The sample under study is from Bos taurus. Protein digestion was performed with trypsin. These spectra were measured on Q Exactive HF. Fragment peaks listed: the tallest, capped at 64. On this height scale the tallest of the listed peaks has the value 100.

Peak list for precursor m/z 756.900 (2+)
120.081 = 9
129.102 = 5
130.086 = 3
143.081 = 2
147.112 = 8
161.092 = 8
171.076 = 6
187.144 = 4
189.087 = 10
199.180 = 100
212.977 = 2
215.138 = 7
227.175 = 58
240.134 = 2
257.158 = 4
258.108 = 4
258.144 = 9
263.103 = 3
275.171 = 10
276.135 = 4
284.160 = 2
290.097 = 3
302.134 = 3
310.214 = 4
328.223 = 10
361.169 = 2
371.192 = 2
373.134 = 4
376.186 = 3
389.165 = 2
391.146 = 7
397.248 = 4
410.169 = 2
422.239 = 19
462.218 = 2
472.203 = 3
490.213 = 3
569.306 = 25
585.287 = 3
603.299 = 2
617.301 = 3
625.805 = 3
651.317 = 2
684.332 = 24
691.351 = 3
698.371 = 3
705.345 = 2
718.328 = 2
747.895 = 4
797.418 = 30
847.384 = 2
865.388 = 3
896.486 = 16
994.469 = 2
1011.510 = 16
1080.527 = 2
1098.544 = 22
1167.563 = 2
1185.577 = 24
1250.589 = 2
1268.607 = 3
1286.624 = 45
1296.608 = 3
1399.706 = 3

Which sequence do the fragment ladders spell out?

The precursor, m/z 756.900 with charge state 2+, has neutral mass 1511.785 Da.

Beginning at water plus a proton (19.018), read the y ions from the C-terminus:
y1 147.112: +128.094 = K
y2 275.171: +128.059 = Q
y3 422.239: +147.068 = F
y4 569.306: +147.067 = F
y5 684.332: +115.026 = D
y6 797.418: +113.086 = L/I
y7 896.486: +99.068 = V
y8 1011.510: +115.024 = D
y9 1098.544: +87.034 = S
y10 1185.577: +87.033 = S
y11 1286.624: +101.047 = T
y12 1399.706: +113.082 = L/I
Final y -> MH+: 113.09 = L/I

b ladder from the N-terminus, baseline proton = 1.007:
b2 227.175: +226.168 = maybe L/I + L/I
b3 328.223: +101.048 = T

Matched peptide: LLTSSDVLDFFQK. Calculated mass: 1511.787 Da. Note that the steps do not separate L from I.

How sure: 0.99
Peak assignments: 147.112 y1, 275.171 y2, 422.239 y3, 569.306 y4, 684.332 y5, 797.418 y6, 896.486 y7, 1011.510 y8, 1098.544 y9, 1185.577 y10, 1286.624 y11, 1399.706 y12, 227.175 b2, 328.223 b3, 129.102 y1-H2O, 130.086 y1-NH3, 257.158 y2-H2O, 258.144 y2-NH3, 1080.527 y9-H2O, 1167.563 y10-H2O, 1268.607 y11-H2O, 691.351 y12-H2O 2+, 310.214 b3-H2O, 397.248 b4-H2O, 698.371 b7-H2O, 199.180 a2, 747.895 p-H2O 2+, 161.092 internal-TS-CO, 171.076 internal-TS-H2O, 187.144 internal-LT-CO, 189.087 internal-TS, 215.138 internal-LT, 263.103 internal-DF, 276.135 internal-FQ, 290.097 internal-SSD, 302.134 internal-SDV, 376.186 internal-LDF, 389.165 internal-SSDV, 391.146 internal-TSSD, 410.169 internal-DFF, 120.081 imm. F